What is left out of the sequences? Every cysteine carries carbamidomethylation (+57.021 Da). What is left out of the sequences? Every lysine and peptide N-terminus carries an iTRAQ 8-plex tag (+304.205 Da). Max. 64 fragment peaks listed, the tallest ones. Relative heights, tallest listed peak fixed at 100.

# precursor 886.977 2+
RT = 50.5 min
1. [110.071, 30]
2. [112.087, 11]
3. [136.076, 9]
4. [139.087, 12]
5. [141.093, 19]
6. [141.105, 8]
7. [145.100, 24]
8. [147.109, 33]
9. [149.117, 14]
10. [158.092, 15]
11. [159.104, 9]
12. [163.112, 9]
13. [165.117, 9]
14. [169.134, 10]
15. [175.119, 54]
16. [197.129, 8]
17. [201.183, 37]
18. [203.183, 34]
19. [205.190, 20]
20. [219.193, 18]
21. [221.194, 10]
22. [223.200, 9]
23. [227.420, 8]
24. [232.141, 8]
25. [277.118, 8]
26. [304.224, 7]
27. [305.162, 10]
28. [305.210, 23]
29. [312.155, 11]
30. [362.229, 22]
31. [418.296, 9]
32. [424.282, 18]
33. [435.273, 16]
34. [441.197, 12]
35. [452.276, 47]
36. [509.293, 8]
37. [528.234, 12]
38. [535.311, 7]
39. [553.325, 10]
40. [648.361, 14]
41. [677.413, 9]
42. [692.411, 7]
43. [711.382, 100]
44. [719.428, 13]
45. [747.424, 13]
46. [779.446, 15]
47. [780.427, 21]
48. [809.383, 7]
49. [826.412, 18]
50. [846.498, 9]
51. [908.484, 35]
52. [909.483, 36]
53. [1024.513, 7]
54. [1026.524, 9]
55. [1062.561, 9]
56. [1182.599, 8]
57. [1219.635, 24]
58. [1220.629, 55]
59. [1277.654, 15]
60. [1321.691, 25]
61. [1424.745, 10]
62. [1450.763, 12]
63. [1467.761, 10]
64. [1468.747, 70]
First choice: GTQGVVTN(deam)FEIFR
Reliability: 99%
Other possibilities: none close
Modifications: deamidation on N8
Elemental formula: C73[13C]7H125N20[15N]O24
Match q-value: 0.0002
Protein: Eukaryotic translation initiation factor 3 subunit B (EIF3B, A0A452E278)
Taxon: Capra hircus
Neutral mass: 1771.939 Da
Assignments: 175.12: y1 +R | 435.27: y3 +IF | 711.38: y5 +FE | 826.41: y6 +N(deam) | 1026.52: y8 +VT | 1182.60: y10 +GV | 362.23: b1 +G | 648.36: b4 +TQG | 747.42: b5 +V | 846.50: b6 +V | 1062.56: b8 +TN(deam) | 158.09: y1-NH3 | 305.16: y2-NH3 | 809.38: y6-NH3 | 112.09: Imm-R-NH3 | 305.21: whole tag

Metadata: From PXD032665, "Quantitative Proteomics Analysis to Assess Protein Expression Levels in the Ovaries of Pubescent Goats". Sample source (organism): Capra hircus. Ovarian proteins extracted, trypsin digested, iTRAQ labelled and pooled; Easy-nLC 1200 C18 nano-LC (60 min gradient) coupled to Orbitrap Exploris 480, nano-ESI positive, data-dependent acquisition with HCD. Conditions of this sample: strain: Anhui white goat; material: ovary; itraq mix: prepubertal and pubertal ovaries. Enzymatic digestion was performed using trypsin.